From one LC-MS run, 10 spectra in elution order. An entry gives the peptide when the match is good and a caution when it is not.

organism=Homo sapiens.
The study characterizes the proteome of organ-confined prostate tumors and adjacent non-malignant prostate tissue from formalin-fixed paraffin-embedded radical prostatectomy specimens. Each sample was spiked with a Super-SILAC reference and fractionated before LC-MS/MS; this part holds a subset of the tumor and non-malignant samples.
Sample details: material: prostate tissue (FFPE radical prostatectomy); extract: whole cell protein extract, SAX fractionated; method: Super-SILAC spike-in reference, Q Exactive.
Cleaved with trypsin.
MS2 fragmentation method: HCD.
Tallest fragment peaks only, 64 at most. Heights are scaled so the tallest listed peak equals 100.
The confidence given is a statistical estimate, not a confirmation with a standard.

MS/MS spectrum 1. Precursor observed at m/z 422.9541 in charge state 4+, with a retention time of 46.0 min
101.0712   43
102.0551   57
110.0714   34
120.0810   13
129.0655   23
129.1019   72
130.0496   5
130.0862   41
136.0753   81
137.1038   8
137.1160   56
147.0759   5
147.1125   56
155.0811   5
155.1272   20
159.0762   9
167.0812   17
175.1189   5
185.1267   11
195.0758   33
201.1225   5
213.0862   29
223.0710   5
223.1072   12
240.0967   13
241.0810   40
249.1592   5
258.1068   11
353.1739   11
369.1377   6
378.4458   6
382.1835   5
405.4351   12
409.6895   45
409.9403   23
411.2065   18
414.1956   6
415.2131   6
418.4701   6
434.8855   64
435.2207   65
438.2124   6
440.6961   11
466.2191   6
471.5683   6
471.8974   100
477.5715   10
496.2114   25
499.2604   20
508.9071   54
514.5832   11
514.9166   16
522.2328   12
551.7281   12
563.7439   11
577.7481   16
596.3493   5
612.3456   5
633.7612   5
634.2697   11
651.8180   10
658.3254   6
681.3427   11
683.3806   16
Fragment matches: 101.0712 [immonium Q]; 102.0551 [a1]; 110.0714 [immonium H]; 129.1019 [y1-H2O]; 130.0862 [y1-NH3]; 136.0753 [immonium Y]; 147.1125 [y1]; 241.0810 [b2-H2O]; 369.1377 [b3-H2O]; 411.2065 [y9+++]; 434.8855 [y10+++]; 435.2207 [y10+++ iso1]; 477.5715 [y11+++]; 496.2114 [b8-NH3++]; 651.8180 [y10++]; 681.3427 [y5]
Match: EEQAQREHEEYLK, probability 0.99
Mods: none
Formula: C71H109N21O27
Matched intensity: 46%
From protein: DDRGK domain-containing protein 1 (DDRGK1, Q96HY6)
Protein positions: 179-191
Taxon: Homo sapiens
Precursor neutral mass: 1687.787 Da

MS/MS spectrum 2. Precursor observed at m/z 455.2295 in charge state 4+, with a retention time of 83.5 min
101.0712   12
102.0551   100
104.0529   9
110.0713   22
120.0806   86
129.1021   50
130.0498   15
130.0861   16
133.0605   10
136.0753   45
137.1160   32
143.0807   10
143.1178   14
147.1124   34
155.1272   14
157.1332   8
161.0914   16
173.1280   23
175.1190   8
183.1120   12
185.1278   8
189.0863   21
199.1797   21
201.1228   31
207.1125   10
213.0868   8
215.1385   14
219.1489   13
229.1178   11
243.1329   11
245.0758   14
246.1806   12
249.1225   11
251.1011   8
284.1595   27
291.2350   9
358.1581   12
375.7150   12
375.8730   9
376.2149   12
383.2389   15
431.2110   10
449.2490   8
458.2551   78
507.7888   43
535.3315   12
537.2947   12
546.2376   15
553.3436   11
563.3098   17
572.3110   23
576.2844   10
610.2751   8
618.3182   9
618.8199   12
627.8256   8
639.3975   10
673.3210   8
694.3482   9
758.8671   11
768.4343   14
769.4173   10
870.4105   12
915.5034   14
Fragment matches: 101.0712 [immonium Q]; 102.0551 [immonium E]; 110.0713 [immonium H]; 120.0806 [immonium F]; 129.1021 [y1-H2O]; 130.0861 [y1-NH3]; 147.1124 [y1]; 161.0914 [a2]; 173.1280 [internal-SL-CO]; 183.1120 [internal-SL-H2O]; 189.0863 [b2]; 201.1228 [internal-SL]; 215.1385 [internal-LE-CO]; 229.1178 [internal-EV]; 243.1329 [internal-LE]; 245.0758 [internal-ED]; 246.1806 [y2]; 284.1595 [b3-H2O]; 358.1581 [internal-LED]; 375.7150 [y6-H2O++]; 383.2389 [y3]; 431.2110 [b4]; 449.2490 [y7-H2O++]; 458.2551 [y7++]; 507.7888 [y8++]; 546.2376 [b5]; 563.3098 [y9-H2O++]; 572.3110 [y9++]; 627.8256 [y10-H2O++]; 639.3975 [y5]; 694.3482 [y11++]; 758.8671 [y12++]; 768.4343 [y6]; 915.5034 [y7]
Match: TSLEDEEVFEQKHVK, probability 0.99
Mods: none
Formula: C79H124N20O29
Matched intensity: 68%
From protein: Mitochondrial tRNA-specific 2-thiouridylase 1 (TRMU, O75648)
Protein positions: 131-145
Taxon: Homo sapiens
Precursor neutral mass: 1816.889 Da

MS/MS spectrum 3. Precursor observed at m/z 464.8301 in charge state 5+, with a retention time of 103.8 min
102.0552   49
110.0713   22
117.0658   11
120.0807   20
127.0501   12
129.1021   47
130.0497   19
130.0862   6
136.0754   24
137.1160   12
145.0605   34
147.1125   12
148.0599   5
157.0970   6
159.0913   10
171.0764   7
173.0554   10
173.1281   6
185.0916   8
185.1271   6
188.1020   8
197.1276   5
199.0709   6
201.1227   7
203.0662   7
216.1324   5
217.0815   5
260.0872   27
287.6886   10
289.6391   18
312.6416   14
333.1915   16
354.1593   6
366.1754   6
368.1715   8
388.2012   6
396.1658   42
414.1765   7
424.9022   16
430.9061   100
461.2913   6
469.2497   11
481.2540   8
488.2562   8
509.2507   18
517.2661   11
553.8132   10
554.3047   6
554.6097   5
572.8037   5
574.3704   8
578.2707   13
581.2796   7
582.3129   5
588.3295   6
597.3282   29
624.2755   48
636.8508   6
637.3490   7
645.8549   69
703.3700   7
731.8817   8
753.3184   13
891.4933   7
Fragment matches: 102.0552 [a1]; 110.0713 [immonium H]; 117.0658 [internal-SG-CO]; 120.0807 [immonium F]; 127.0501 [internal-SG-H2O]; 129.1021 [y1-H2O]; 130.0862 [y1-NH3]; 145.0605 [internal-SG]; 147.1125 [y1]; 157.0970 [internal-PS-CO]; 159.0913 [immonium W]; 173.0554 [internal-GD]; 185.0916 [internal-PS]; 199.0709 [internal-ES-H2O]; 216.1324 [internal-SK]; 217.0815 [internal-ES]; 260.0872 [internal-SGD]; 287.6886 [y4++]; 312.6416 [b5-H2O++]; 333.1915 [y2]; 366.1754 [internal-HLN(deam)]; 396.1658 [b3-H2O]; 414.1765 [b3]; 430.9061 [y11+++]; 461.2913 [y3]; 469.2497 [y12+++]; 488.2562 [y13+++]; 509.2507 [b4-H2O]; 517.2661 [y14+++]; 553.8132 [y9++]; 574.3704 [y4]; 588.3295 [y10-H2O++]; 597.3282 [y10++]; 624.2755 [b5-H2O]; 636.8508 [y11-H2O++]; 637.3490 [y11-H2O++ iso1]; 645.8549 [y11++]; 703.3700 [y12++]; 731.8817 [y13++]; 753.3184 [b6-H2O]; 891.4933 [y7]
Match: EFHLN(deam)ESGDPSSKSTEIKWK, probability 0.98
Mods: deamidation on N5
Formula: C102H154N26O36
Matched intensity: 78%
From protein: Protein SET (SET, Q01105)
Protein positions: 155-174
Taxon: Homo sapiens
Precursor neutral mass: 2319.114 Da

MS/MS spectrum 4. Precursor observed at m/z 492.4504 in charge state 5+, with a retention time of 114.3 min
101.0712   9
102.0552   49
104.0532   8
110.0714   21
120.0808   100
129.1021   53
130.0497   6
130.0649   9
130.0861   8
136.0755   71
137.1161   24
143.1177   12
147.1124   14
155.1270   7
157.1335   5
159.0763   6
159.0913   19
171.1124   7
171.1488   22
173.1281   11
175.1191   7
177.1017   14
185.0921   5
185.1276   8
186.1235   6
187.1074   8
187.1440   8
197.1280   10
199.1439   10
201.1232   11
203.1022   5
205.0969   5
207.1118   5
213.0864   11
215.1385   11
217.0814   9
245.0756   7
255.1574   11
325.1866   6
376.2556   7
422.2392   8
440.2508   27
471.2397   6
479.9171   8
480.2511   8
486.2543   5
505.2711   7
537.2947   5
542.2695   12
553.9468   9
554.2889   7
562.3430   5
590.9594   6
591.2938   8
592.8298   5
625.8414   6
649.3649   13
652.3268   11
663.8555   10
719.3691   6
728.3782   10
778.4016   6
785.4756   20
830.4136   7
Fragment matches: 102.0552 [a1]; 120.0808 [immonium F]; 129.1021 [y1-H2O]; 130.0861 [y1-NH3]; 136.0755 [immonium Y]; 147.1124 [y1]; 159.0913 [immonium W]; 173.1281 [internal-SL-CO]; 177.1017 [internal-GF-CO]; 185.0921 [internal-SP]; 186.1235 [internal-GK]; 201.1232 [internal-SL]; 205.0969 [internal-GF]; 213.0864 [internal-PD]; 215.1385 [a2]; 217.0814 [internal-ES]; 245.0756 [internal-DE]; 325.1866 [y5++]; 376.2556 [y3]; 440.2508 [b4-H2O]; 471.2397 [y7++]; 553.9468 [y14+++]; 649.3649 [y5]; 652.3268 [b6-H2O]; 663.8555 [y11++]; 719.3691 [y12-H2O++]; 728.3782 [y12++]; 778.4016 [y6]; 830.4136 [y14++]
Match: ELKSPDEGFEGKSLYESWTKK, probability 0.90
Mods: none
Formula: C111H168N26O37
Matched intensity: 62%
Precursor neutral mass: 2457.216 Da

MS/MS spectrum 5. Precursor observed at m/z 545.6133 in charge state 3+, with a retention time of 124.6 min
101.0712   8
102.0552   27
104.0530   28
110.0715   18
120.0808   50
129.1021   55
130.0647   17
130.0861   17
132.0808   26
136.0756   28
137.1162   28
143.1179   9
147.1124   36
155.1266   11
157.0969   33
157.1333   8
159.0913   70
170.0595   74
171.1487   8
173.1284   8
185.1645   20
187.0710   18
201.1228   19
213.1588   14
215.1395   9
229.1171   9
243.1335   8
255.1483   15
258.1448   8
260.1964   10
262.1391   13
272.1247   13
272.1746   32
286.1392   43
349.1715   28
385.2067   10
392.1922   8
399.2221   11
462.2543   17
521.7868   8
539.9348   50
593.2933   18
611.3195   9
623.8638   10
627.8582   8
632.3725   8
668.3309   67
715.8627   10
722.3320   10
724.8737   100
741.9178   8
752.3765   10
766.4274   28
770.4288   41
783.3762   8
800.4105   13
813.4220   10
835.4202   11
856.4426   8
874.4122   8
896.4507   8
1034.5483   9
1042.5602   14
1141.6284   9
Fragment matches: 102.0552 [immonium E]; 104.0530 [immonium M]; 129.1021 [y1-H2O]; 130.0861 [y1-NH3]; 147.1124 [y1]; 159.0913 [immonium W]; 173.1284 [internal-LS-CO]; 201.1228 [internal-LS]; 215.1395 [internal-EL-CO]; 243.1335 [internal-EL]; 262.1391 [y2]; 272.1746 [a2]; 349.1715 [y3]; 392.1922 [b6-NH3++]; 462.2543 [y4]; 539.9348 [prec-NH3+++]; 593.2933 [y5]; 668.3309 [y11++]; 715.8627 [y12-H2O++]; 722.3320 [y6]; 724.8737 [y12++]; 783.3762 [b6-NH3]; 800.4105 [b6]; 835.4202 [y7]; 896.4507 [b7-NH3]
Match: WLNRTELEMLSDK, probability 0.99
Mods: none
Formula: C71H115N19O23S
Matched intensity: 50%
From protein: Utrophin (UTRN, P46939)
Protein positions: 2138-2150
Taxon: Homo sapiens
Precursor neutral mass: 1633.818 Da

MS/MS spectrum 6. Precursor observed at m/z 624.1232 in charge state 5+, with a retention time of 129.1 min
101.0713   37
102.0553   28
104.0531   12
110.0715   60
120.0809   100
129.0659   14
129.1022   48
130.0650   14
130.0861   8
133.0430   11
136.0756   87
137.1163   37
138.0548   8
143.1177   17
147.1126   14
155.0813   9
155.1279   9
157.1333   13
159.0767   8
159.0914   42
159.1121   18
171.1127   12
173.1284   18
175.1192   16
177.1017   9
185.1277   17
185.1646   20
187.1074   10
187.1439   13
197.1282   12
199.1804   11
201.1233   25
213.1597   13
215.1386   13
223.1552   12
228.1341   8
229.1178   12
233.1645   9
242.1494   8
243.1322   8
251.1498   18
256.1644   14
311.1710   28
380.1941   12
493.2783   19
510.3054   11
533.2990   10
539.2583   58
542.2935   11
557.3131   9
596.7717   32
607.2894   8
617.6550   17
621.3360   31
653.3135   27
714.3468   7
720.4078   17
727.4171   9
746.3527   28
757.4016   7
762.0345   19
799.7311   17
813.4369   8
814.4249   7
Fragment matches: 101.0713 [immonium Q]; 102.0553 [immonium E]; 110.0715 [immonium H]; 133.0430 [immonium C(cam)]; 159.0914 [immonium W]; 175.1192 [y1]; 223.1552 [a2]; 251.1498 [b2]; 311.1710 [b5++]; 380.1941 [b3]; 493.2783 [b4]; 539.2583 [y8++]; 596.7717 [y9++]; 621.3360 [b5]; 653.3135 [y10++]; 720.4078 [b6]; 746.3527 [y11++]; 762.0345 [y19+++]; 799.7311 [y20+++]; 813.4369 [b15++]
Match: HIEIQVLGDKHGNALWLN(deam)EREC(cam)SIQR, probability 0.85; or HIEIQVLGDKHGNALWLNEREC(cam)SIQ(deam)R, probability 0.05
Mods: deamidation on N18 and carbamidomethylation on C22
Formula: C134H214N42O42S
Matched intensity: 41%
From protein: Propionyl-CoA carboxylase alpha chain, mitochondrial (PCCA, P05165)
Protein positions: 269-294
Taxon: Homo sapiens
Precursor neutral mass: 3115.580 Da

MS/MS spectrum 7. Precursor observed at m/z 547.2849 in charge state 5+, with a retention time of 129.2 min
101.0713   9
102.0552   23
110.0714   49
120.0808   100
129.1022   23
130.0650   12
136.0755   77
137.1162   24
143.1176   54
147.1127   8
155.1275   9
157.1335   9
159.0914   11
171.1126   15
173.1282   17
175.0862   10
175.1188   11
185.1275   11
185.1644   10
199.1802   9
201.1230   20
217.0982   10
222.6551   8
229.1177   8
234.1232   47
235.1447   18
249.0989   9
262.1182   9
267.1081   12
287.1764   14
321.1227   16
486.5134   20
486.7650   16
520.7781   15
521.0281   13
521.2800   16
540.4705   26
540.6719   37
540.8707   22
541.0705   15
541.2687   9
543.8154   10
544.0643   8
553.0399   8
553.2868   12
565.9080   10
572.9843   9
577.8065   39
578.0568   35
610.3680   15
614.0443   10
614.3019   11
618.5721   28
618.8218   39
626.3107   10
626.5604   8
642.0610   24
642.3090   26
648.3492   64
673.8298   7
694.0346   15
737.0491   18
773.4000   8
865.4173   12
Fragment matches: 102.0552 [immonium E]; 110.0714 [immonium H]; 120.0808 [immonium F]; 136.0755 [immonium Y]; 175.1188 [y1]; 222.6551 [y3++]; 234.1232 [a2]; 262.1182 [b2]; 287.1764 [y4++]; 572.9843 [y14+++]; 648.3492 [y16+++]; 694.0346 [y17+++]; 737.0491 [y18+++]
Match: NFYVEHPEVARLTPYEVDELRR, probability 0.90
Mods: none
Formula: C123H186N34O37
Matched intensity: 35%
From protein: Probable ATP-dependent RNA helicase DDX17 (DDX17, Q92841)
Protein positions: 133-154
Taxon: Homo sapiens
Precursor neutral mass: 2731.388 Da

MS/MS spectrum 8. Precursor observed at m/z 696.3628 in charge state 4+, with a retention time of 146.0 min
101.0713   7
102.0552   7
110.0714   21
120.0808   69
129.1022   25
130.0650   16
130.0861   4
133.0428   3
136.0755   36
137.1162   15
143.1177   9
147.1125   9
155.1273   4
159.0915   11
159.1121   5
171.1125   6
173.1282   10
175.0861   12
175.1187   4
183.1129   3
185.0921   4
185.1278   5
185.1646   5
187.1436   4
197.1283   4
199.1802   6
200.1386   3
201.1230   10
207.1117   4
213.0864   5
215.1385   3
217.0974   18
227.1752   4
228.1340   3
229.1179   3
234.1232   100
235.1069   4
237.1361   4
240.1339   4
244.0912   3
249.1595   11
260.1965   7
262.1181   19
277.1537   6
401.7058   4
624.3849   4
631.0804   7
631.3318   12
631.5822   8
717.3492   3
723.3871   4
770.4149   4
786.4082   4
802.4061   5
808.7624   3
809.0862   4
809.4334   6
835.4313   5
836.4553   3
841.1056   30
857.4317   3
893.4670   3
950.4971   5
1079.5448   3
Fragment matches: 102.0552 [immonium E]; 110.0714 [immonium H]; 120.0808 [immonium F]; 129.1022 [y1-H2O]; 130.0861 [y1-NH3]; 136.0755 [immonium Y]; 147.1125 [y1]; 185.0921 [internal-PD-CO]; 187.1436 [y3++]; 199.1802 [internal-LL-CO]; 201.1230 [internal-DL-CO]; 213.0864 [internal-PD]; 227.1752 [internal-LL]; 229.1179 [internal-DL]; 234.1232 [a2]; 244.0912 [internal-NE]; 260.1965 [y2]; 262.1181 [b2]; 624.3849 [y5]; 631.0804 [y22++++]; 631.3318 [y22++++ iso1]; 631.5822 [y22++++ iso2]; 717.3492 [y13-NH3++]; 770.4149 [y20+++]; 808.7624 [y21+++]; 836.4553 [y7]; 841.1056 [y22+++]; 893.4670 [y8]; 950.4971 [y9]; 1079.5448 [y10]
Match: NFPDLDRIVYVNEKEGGPN(deam)NHLLK, probability 0.75; or NFPDLDRIVYVNEKEGGPNN(deam)HLLK, probability 0.10
From protein: Carboxypeptidase E (CPE, P16870)
Protein positions: 190-213
Taxon: Homo sapiens
Precursor neutral mass: 2781.422 Da

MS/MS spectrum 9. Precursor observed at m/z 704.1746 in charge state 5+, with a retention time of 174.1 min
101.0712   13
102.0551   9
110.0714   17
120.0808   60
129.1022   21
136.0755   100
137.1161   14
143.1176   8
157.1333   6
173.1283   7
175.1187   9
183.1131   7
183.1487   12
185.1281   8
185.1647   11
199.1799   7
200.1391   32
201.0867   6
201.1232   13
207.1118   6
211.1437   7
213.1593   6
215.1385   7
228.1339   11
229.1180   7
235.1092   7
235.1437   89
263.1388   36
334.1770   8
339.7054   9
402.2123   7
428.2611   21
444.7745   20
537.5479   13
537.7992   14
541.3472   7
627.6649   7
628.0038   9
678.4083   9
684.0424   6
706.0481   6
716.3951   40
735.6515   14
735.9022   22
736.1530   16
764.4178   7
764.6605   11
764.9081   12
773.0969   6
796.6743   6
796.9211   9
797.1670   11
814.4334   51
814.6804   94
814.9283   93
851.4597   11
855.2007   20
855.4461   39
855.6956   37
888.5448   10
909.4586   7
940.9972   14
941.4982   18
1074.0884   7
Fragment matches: 101.0712 [immonium Q]; 102.0551 [immonium E]; 110.0714 [immonium H]; 120.0808 [immonium F]; 136.0755 [immonium Y]; 175.1187 [y1]; 235.1437 [a2]; 263.1388 [b2]; 334.1770 [b3]; 339.7054 [y6++]; 428.2611 [y4]; 444.7745 [y8++]; 541.3472 [y5]; 627.6649 [b17+++]; 628.0038 [b17+++ iso1]; 678.4083 [y6]; 684.0424 [y18+++]; 716.3951 [y19+++]; 773.0969 [y21+++]; 888.5448 [y8]; 909.4586 [b24+++]; 1074.0884 [y19++]
Match: VYAEDPYKSFGLPSIGRLSQYQEPLHLPGVR, probability 0.90
Mods: none
Formula: C162H246N42O46
Matched intensity: 41%
From protein: Propionyl-CoA carboxylase alpha chain, mitochondrial (PCCA, P05165)
Protein positions: 400-430
Taxon: Homo sapiens
Precursor neutral mass: 3515.837 Da

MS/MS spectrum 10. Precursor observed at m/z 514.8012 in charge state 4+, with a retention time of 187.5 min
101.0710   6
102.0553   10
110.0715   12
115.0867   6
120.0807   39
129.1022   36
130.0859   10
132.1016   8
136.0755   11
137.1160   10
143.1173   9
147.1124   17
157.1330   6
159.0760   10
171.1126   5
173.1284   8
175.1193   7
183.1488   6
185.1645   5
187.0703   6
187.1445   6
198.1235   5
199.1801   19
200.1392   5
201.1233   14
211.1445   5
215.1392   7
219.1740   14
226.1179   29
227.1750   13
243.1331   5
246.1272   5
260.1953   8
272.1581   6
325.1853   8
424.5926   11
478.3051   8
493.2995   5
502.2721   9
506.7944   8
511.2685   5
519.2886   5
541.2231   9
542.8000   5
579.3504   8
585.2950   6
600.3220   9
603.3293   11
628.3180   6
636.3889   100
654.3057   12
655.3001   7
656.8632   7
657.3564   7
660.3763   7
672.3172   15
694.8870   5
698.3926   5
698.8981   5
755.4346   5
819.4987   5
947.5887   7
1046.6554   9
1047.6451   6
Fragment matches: 101.0710 [immonium Q]; 102.0553 [immonium E]; 120.0807 [immonium F]; 129.1022 [y1-H2O]; 130.0859 [y1-NH3]; 147.1124 [y1]; 173.1284 [internal-SI-CO]; 183.1488 [internal-IP-CO]; 198.1235 [internal-PQ-CO]; 199.1801 [a2]; 201.1233 [internal-SI]; 211.1445 [internal-IP]; 215.1392 [internal-LE-CO]; 226.1179 [internal-PQ]; 227.1750 [b2]; 243.1331 [internal-LE]; 260.1953 [y2]; 325.1853 [internal-PQV]; 424.5926 [y11+++]; 478.3051 [y4]; 579.3504 [y10-NH3++]; 585.2950 [b5]; 636.3889 [y11++]; 654.3057 [b6-H2O]; 655.3001 [b6-NH3]; 672.3172 [b6]; 819.4987 [y7]; 947.5887 [y8]; 1046.6554 [y9]
Match: ILEDNSIPQVKDIIFAIK, probability 0.99
Mods: none
Formula: C95H158N22O28
Matched intensity: 64%
From protein: Pyruvate dehydrogenase E1 component subunit beta, mitochondrial (PDHB, P11177)
Protein positions: 337-354
Taxon: Homo sapiens
Precursor neutral mass: 2055.176 Da